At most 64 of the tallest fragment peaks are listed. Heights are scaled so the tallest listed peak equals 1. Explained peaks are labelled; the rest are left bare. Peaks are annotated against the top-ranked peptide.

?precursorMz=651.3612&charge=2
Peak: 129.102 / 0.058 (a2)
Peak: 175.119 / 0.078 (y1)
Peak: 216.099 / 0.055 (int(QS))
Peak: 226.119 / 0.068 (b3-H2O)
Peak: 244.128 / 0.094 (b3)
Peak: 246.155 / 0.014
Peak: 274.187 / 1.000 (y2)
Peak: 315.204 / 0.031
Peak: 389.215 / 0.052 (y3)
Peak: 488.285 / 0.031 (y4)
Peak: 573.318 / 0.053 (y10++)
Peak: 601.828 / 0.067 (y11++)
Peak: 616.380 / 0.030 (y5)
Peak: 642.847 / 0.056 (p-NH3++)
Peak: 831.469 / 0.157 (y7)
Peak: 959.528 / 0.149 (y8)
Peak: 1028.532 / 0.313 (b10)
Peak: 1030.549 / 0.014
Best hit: VGSVQSQKVDVR
Certainty: 0.99
Modifications: none
Theoretical neutral mass: 1300.7099 Da
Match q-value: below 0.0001
Protein: Alginate biosynthesis transcriptional regulatory protein AlgB (PP_4696, Q88DX2)
Species: Pseudomonas putida

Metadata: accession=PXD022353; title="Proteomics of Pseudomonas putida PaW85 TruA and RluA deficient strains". The specimen is from Pseudomonas putida KT2440. Sample details: strain: PaW85 (KT2440 isogenic); material: whole cells; genotype: truA deletion; medium: M9 glucose + casamino acids; time: mid-log phase. Proteolysis: trypsin. Measured on LTQ Orbitrap XL.